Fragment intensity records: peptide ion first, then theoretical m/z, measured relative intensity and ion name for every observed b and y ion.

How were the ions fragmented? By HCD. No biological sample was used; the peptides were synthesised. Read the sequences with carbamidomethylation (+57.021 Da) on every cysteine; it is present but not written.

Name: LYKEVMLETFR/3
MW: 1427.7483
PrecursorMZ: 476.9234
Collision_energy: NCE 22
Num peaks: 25
175.119 70 y1
212.121 30 y3++
276.642 30 y4++
277.155 70 b2
317.184 30 b5++
322.187 120 y2
333.184 200 y5++
382.704 140 b6++
398.705 50 y6++
405.250 10 b3
423.235 599 y3
439.246 110 b7++
503.768 60 b8++
552.278 999 y4
554.291 40 b9++
576.808 370 y9++
633.361 250 b5
658.339 390 y10++
665.362 629 y5
764.401 460 b6
796.402 50 y6
877.485 80 b7
895.471 20 y7
1006.528 10 b8
1024.513 30 y8

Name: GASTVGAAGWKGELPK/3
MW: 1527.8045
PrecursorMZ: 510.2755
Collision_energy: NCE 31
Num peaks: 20
129.066 270 b2
147.113 70 y1
216.098 70 b3
244.166 430 y2
357.250 80 y3
416.214 30 b5
457.758 70 y8++
493.277 160 y9++
528.795 120 y10++
543.314 140 y5
557.306 999 y11++
606.840 739 y12++
657.364 210 y13++
671.409 110 y6
700.880 410 y14++
857.488 50 y7
914.509 170 y8
985.547 110 y9
1056.584 30 y10
1113.605 130 y11

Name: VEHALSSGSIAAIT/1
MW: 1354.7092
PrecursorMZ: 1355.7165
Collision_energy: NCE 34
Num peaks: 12
366.177 739 b3
437.214 999 b4
550.298 549 b5
637.330 260 b6
724.362 110 b7
781.384 120 b8
806.425 40 y9
868.416 310 b9
981.500 120 b10
1052.537 290 b11
1123.574 230 b12
1236.658 50 b13

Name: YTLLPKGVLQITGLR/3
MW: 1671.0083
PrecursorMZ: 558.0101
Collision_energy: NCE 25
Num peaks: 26
175.119 30 y1
223.640 20 y4++
265.118 310 b2
280.182 30 y5++
344.211 40 y6++
345.224 110 y3
378.202 130 b3
400.753 40 y7++
446.272 310 y4
491.286 150 b4
493.308 20 b9++
542.846 10 y10++
557.337 120 b10++
559.356 290 y5
588.339 20 b5
591.372 999 y11++
647.914 360 y12++
664.403 30 b12++
687.415 140 y6
704.456 959 y13++
754.980 250 y14++
800.499 30 y7
872.524 80 b8
956.589 40 y9
985.608 70 b9
1113.667 60 b10

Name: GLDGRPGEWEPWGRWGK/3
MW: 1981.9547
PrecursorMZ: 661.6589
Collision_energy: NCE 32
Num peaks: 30
147.113 120 y1
171.113 120 b2
204.134 30 y2
286.140 20 b3
390.214 40 y3
391.693 20 b8++
395.211 20 y6++
443.738 729 y7++
484.733 60 b9++
499.262 200 b5
546.315 10 y4
549.254 130 b10++
597.781 30 b11++
601.299 20 y9++
603.336 290 y5
653.337 30 b7
742.857 30 y12++
782.379 320 b8
789.415 320 y6
797.381 60 b14++
820.908 20 y13++
849.418 150 y14++
886.468 999 y7
906.932 360 y15++
918.932 30 b16++
968.458 300 b9
1015.511 60 y8
1097.501 340 b10
1201.590 20 y9
1387.654 10 y11